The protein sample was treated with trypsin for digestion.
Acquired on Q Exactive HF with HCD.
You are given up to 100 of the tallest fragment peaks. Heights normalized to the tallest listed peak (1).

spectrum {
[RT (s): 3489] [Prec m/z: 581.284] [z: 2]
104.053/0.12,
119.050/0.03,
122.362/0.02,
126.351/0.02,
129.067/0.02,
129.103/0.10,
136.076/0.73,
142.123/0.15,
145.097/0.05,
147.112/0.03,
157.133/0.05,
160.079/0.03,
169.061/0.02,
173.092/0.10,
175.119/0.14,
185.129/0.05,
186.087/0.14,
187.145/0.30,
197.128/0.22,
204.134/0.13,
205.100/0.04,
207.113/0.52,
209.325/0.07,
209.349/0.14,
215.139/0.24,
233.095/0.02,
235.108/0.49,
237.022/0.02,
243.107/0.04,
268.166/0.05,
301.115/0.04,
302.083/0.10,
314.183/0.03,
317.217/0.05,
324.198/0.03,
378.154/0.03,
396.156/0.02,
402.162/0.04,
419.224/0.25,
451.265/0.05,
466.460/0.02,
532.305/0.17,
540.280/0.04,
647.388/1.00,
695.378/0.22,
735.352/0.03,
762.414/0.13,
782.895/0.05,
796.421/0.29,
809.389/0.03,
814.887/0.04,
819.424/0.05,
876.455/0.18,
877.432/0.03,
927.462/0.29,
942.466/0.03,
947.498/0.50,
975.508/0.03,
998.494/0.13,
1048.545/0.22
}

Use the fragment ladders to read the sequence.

The 2+ precursor at m/z 581.284 corresponds to a neutral mass of 1160.553 Da.

y ladder from the C-terminus, baseline water + proton = 19.018:
y1 147.112: +128.094 = K
y2 204.134: +57.022 = G
y4 419.224: +215.090 = perhaps N + T, or Q + S (order unknown)
y5 532.305: +113.081 = L/I
y6 695.378: +163.073 = Y
y7 796.421: +101.043 = T
y8 927.462: +131.041 = M
y9 998.494: +71.032 = A
The gap from the last y ion to the whole peptide (MH+) is 163.07, which corresponds to Y

Combined: YAMTYL<215.090>GK. These steps give only the mass of each gap. Any L could be I.

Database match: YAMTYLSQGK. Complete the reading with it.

215.090: SQ, 215.091 by calculation
Total: 1160.554 Da calculated, 1160.553 Da from the precursor.

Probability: 99%
Peak labels:
m/z 147.112: y1
m/z 204.134: y2
m/z 419.224: y4
m/z 532.305: y5
m/z 695.378: y6
m/z 796.421: y7
m/z 927.462: y8
m/z 998.494: y9
m/z 235.108: b2
m/z 129.103: y1-H2O
m/z 314.183: y3-H2O
m/z 207.113: a2
m/z 186.087: int. QG
m/z 205.100: int. MT-CO
m/z 233.095: int. MT
m/z 396.156: int. MTY
m/z 104.053: immonium M
m/z 136.076: immonium Y
Looks chimeric with: ITANDPVYIR (2+), giving y1 175.119, b2 215.139, y3 451.265, y5 647.388, y6 762.414, y7 876.455, y8 947.498, y9 1048.545